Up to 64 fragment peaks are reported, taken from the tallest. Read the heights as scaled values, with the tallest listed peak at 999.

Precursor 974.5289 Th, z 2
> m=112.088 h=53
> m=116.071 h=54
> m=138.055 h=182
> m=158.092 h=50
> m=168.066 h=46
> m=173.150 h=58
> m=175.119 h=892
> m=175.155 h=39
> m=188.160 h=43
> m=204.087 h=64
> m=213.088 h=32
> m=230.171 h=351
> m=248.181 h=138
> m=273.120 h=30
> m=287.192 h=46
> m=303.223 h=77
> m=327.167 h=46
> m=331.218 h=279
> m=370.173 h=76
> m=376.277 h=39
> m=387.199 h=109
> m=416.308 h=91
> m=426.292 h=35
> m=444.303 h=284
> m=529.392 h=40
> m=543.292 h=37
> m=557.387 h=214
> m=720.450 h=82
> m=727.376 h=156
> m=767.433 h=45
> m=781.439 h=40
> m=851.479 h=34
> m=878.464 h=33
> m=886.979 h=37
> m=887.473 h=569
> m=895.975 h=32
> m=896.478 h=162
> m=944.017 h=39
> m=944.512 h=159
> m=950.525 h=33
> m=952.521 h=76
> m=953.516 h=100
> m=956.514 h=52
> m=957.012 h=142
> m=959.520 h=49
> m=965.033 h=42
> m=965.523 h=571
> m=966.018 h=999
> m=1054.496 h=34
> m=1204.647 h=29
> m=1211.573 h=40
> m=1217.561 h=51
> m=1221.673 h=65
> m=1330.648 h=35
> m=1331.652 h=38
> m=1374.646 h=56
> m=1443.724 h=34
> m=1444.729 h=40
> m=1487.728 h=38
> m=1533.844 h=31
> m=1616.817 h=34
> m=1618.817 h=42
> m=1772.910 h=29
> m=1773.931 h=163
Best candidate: [+229.1629]-TIIYSGNSRPSGVPDR, probability 85%
PTMs: a TMT 6/10/11-plex tag on the N-terminus
Formula: C81[13C]4H139N24[15N]O27
Calculated monoisotopic mass: 1947.0377 Da
Matched intensity: 72%
Cleavages seen: 8 of 15
Neutral mass: 1947.043 Da
Residues the ladder does not order: S5-R9, P10-S11, G12-V13, P14-D15
Explained peaks:
precursor-NH3 2+: 966.018
y1: 175.119
precursor-H2O 2+: 965.523
b15 2+: 887.473
whole tag: 230.171
b2: 444.303
b1: 331.218
b3: 557.387
b15: 1773.931
y7: 727.376
y3: 387.199
a2: 416.308
b4: 720.450
a1: 303.223
y3-NH3: 370.173
b9: 1221.673
y13-NH3: 1374.646
imm. R-NH3: 112.088
y1-NH3: 158.092
b13 2+: 781.439
a3: 529.392
y12-NH3: 1211.573
y14-NH3: 1487.728
y5: 543.292
b2-H2O: 426.292
b15-H2O 2+: 878.464
int(PD): 213.088
y2-NH3: 273.120
b9-NH3: 1204.647

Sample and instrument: organism=Bos taurus. Conditions of this sample: material: serum. Protein digestion was performed with trypsin. Analysis was carried out on Q Exactive.